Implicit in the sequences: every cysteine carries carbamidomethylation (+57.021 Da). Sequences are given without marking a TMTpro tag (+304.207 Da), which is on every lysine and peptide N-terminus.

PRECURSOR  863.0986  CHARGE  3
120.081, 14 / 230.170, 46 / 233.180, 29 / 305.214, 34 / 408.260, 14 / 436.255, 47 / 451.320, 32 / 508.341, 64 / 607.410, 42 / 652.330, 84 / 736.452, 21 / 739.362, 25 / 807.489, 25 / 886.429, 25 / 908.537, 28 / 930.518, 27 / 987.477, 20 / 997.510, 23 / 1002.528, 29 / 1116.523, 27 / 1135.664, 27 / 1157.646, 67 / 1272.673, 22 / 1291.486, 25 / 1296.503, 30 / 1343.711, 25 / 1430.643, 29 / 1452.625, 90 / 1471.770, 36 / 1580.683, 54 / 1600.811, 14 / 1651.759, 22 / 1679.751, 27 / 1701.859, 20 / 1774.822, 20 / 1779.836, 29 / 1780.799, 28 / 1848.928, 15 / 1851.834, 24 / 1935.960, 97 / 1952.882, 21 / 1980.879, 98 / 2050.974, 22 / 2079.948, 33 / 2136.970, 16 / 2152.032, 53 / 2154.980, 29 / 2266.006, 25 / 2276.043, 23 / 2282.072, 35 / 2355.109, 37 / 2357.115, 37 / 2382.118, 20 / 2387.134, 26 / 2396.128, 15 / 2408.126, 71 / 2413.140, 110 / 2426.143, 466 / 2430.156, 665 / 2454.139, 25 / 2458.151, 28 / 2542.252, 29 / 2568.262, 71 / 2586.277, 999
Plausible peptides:
- MTDSFTEQADQVTAEVGK with a sodium ion in place of a proton (+21.982 Da) (unlocalised) (90%)
Taxon: Rattus norvegicus
Interpreted peaks:
ion	m/z
immonium F	120.081
intact tag	305.214
a(1)	408.260
b(1)	436.255
y(1)	451.320
y(2)	508.341
y(3)	607.410
b(3)	652.330
y(4)	736.452
b(4)	739.362
y(5)	807.489
b(5)	886.429
y(6)	908.537
b(6)	987.477
b(7)	1116.523
y(8)	1135.664
y(9)	1272.673
y(10)	1343.711
b(10)	1452.625
y(11)	1471.770
b(11)	1580.683
y(12)	1600.811
a(12)	1651.759
b(12)	1679.751
y(13)	1701.859
b(13)	1780.799
y(14)	1848.928
b(14)	1851.834
y(15)	1935.960
a(15)	1952.882
b(15)	1980.879
y(16)	2050.974
b(16)	2079.948
b(17)	2136.970
y(17)	2152.032

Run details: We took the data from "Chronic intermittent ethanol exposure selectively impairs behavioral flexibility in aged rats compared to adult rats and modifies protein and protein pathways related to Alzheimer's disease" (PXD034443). Taxonomy: Rattus norvegicus. Sample details: material: hippocampus; time: young adult (8 weeks old at start); tmt mix: ethanol gavage and water gavage rats; fraction: 17. Digestion of the proteins employed trypsin. The peptides were measured on Q Exactive HF.